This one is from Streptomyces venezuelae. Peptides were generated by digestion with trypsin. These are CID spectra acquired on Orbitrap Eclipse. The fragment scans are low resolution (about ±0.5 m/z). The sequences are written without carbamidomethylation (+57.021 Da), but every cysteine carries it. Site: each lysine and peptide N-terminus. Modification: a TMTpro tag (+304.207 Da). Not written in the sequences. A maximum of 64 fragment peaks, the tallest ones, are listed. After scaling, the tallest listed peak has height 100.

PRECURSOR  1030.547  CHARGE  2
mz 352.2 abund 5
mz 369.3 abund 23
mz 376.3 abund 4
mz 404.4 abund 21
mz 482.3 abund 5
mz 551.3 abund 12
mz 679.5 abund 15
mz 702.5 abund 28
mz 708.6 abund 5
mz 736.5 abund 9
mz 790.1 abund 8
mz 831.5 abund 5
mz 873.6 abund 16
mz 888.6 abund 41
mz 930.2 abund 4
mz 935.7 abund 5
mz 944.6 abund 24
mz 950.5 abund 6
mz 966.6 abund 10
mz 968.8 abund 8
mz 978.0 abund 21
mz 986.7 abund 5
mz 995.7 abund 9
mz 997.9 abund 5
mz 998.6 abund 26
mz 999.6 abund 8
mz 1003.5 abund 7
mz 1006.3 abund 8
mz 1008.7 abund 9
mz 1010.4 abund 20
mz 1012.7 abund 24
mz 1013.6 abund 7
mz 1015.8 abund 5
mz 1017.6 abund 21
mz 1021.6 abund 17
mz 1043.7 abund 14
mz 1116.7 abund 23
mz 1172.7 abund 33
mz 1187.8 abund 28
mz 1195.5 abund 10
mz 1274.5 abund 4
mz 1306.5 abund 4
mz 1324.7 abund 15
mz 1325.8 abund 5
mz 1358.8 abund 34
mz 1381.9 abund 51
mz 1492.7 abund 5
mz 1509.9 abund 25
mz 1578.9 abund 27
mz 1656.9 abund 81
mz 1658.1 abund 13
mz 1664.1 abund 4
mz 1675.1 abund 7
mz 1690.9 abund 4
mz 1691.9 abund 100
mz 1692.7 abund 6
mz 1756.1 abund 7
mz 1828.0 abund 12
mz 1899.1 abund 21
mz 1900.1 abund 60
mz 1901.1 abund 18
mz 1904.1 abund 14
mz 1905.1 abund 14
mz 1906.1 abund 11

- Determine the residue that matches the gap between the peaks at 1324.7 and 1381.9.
  Spacing 57.2 -> glycine (G), residue mass 57.0.

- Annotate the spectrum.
  369.3 [y3] | 482.3 [y4] | 702.5 [y6] | 831.5 [y7] | 888.6 [y8] | 1017.6 [y9] | 1116.7 [y10] | 1187.8 [y11] | 1324.7 [y12] | 1381.9 [y13] | 1509.9 [y14] | 1656.9 [y15] | 404.4 [b1] | 551.3 [b2] | 679.5 [b3] | 736.5 [b4] | 873.6 [b5] | 944.6 [b6] | 1043.7 [b7] | 1172.7 [b8] | 1358.8 [b10] | 1578.9 [b12] | 790.1 [b12++] | 1691.9 [b13] | 352.2 [y3-NH3] | 1492.7 [y14-NH3] | 376.3 [a1] | 1015.8 [a7] | 1021.6 [p-H2O++] | 1325.8 [y12 13C] | 1658.1 [y15 13C]

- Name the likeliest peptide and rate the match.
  {"VFQGHAVEGEGYIPPR": "secure, 99%"}

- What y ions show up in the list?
  y3, y4, y6, y7, y8, y9, y10, y11, y12, y13, y14 and y15.

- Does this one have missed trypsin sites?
  Missed sites: 0.